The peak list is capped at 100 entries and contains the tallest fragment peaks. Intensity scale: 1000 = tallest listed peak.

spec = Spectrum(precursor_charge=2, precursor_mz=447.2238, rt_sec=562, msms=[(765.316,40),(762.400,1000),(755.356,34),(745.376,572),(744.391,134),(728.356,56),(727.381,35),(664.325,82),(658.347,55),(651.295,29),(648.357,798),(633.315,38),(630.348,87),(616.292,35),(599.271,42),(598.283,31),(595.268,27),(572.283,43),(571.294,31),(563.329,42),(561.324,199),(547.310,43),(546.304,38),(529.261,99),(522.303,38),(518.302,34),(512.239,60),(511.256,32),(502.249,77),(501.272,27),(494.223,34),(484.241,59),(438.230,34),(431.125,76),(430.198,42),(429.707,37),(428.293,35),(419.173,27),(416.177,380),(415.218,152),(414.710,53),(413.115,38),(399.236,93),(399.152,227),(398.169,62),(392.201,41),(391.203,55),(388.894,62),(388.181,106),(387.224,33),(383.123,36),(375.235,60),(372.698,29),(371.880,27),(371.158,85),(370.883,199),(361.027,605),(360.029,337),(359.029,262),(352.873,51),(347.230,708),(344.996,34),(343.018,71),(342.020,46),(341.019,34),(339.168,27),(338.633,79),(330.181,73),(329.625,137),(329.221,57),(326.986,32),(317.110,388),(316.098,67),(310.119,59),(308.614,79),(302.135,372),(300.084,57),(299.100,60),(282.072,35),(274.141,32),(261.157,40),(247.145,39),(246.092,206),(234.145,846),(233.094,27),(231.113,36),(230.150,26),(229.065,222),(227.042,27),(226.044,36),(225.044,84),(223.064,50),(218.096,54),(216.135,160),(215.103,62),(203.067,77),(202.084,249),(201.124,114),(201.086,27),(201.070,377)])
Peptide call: MNSDVLSK
Est. probability: 99%
Molecular formula: C36H64N10O14S | Explained intensity: 57% | Cleavages seen: 5 of 7 | Protein's organism: Galleria mellonella | Observed mass: 892.433 Da | Order taken from the database: D4-V5, S7-K8
Assignments: [(201.124, "internal LS"), (202.084, "internal NS"), (203.067, "internal SD"), (215.103, "internal DV"), (216.135, "y2-H2O"), (218.096, "a2"), (229.065, "b2-NH3"), (234.145, "y2"), (246.092, "b2"), (299.100, "internal NSD-H2O"), (302.135, "internal SDV"), (316.098, "b3-NH3"), (317.110, "internal NSD"), (329.221, "y3-H2O"), (347.230, "y3"), (372.698, "y7-H2O^2+"), (415.218, "internal SDVL"), (416.177, "internal NSDV"), (428.293, "y4-H2O"), (431.125, "b4-NH3"), (561.324, "y5"), (630.348, "y6-H2O"), (648.357, "y6"), (744.391, "y7-H2O"), (745.376, "y7-NH3"), (762.400, "y7")]

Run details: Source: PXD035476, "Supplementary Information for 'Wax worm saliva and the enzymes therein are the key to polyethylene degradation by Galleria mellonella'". This sample is of Galleria mellonella origin. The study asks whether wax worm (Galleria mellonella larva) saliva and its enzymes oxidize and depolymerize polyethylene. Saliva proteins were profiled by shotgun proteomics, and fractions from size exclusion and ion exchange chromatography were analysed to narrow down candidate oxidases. Proteins were digested with trypsin. MS/MS acquired on Q Exactive HF.